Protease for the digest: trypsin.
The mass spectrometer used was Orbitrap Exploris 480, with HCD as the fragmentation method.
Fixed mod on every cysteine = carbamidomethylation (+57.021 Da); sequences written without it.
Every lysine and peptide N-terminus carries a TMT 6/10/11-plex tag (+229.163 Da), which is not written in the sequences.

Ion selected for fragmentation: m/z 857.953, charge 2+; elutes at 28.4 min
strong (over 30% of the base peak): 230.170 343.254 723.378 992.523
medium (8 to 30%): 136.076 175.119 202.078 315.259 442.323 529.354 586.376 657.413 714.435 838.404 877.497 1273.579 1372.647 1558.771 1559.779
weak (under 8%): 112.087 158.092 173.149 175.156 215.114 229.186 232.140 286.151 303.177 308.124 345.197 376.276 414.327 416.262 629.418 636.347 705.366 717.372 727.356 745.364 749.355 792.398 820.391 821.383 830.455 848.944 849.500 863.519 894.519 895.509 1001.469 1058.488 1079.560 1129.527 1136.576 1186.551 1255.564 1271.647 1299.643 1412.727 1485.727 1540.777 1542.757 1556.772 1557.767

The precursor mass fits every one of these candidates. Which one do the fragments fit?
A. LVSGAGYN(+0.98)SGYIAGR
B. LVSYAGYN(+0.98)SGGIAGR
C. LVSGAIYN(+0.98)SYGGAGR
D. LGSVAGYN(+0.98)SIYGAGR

The answer is A.

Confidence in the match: very high, 99%
Explained peaks: 112.09 (imm. R-NH3); 136.08 (imm. Y); 158.09 (y1-NH3); 175.12 (y1); 215.11 (y2-NH3); 230.17 (intact tag); 232.14 (y2); 286.15 (y3-NH3); 303.18 (y3); 308.12 (int. SGY); 315.26 (a1); 343.25 (b1); 414.33 (a2); 416.26 (y4); 442.32 (b2); 529.35 (b3); 586.38 (b4); 629.42 (a5); 636.35 (y6); 657.41 (b5); 705.37 (y7-H2O); 714.44 (b6); 723.38 (y7); 820.39 (y8-H2O); 821.38 (y8-NH3); 838.40 (y8); 848.94 (prec-H2O 2+); 849.50 (a7); 877.50 (b7); 992.52 (b8); 1001.47 (y9); 1058.49 (y10); 1079.56 (b9); 1129.53 (y11); 1136.58 (b10); 1186.55 (y12); 1255.56 (y13-H2O); 1271.65 (a11); 1273.58 (y13); 1299.64 (b11); 1372.65 (y14); 1412.73 (b12); 1540.78 (b14)